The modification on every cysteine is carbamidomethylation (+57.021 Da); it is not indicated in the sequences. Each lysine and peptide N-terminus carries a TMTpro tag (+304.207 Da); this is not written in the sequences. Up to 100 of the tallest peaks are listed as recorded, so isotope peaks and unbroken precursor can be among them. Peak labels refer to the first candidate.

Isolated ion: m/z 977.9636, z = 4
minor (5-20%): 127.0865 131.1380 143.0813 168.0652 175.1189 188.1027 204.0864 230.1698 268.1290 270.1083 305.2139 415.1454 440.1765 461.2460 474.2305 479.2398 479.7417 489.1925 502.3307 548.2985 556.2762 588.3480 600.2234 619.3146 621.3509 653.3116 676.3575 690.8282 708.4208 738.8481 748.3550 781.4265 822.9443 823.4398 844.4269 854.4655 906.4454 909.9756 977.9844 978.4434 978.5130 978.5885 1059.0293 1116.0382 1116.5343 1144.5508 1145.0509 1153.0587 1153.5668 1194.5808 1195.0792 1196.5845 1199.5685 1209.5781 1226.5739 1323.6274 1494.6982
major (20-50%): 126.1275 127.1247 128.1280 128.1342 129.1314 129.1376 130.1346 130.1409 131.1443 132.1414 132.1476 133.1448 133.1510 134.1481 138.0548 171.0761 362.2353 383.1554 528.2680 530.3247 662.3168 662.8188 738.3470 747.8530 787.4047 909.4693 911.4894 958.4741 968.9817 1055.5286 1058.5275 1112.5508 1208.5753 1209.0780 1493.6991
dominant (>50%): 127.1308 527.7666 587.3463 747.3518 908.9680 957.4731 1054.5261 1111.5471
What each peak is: -
Sequences that fit: unidentified

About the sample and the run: Organism(s): Homo sapiens. The protein sample was treated with trypsin for digestion. Acquisition details: instrument Orbitrap Exploris 480, fragmentation HCD.